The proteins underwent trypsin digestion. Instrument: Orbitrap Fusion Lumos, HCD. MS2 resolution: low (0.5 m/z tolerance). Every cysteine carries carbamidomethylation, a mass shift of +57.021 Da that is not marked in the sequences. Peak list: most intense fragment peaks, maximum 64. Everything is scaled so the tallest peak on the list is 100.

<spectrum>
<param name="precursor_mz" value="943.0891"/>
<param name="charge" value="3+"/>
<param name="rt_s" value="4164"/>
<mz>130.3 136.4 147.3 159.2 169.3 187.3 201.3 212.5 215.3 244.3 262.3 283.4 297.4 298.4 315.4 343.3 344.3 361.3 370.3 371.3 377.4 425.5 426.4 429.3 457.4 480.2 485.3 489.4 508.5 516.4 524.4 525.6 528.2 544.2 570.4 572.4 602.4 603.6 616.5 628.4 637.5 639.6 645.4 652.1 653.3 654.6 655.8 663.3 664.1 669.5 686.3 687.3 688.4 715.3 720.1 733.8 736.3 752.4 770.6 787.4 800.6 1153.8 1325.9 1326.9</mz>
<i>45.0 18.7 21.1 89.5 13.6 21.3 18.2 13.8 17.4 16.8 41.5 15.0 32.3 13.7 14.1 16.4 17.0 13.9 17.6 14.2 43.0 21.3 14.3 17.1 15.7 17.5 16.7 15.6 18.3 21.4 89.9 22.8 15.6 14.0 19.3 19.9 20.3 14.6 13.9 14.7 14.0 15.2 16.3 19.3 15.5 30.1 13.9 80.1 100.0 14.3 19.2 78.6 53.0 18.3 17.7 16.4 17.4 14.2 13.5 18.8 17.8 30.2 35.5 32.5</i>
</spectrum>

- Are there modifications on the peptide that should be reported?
  Negative.

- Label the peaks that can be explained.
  {"y1 +K": 147.3, "y2 +D": 262.3, "y3 +D": 377.4, "y4 +F": 524.4, "y5 +Y": 687.3, "y6 +L": 800.6, "y11": 1325.9, "y11++": 663.3, "b2 +VD": 215.3, "b3 +Q": 343.3, "b4 +N": 457.4, "b5 +D": 572.4, "b7 +NT": 787.4, "y2-H2O": 244.3, "a2": 187.3, "a3": 315.4, "y5-H2O or b6-NH3": 669.5, "Y immonium": 136.4, "W immonium": 159.2, "y4 isotope": 525.6, "y11 isotope": 1326.9}

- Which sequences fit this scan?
  #1 VDQNDNTSLQWSNPAQQTLYFDDK	high

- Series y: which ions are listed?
  y1, y2, y3, y4, y5, y6 and y11.

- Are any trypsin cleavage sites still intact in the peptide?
  No missed sites.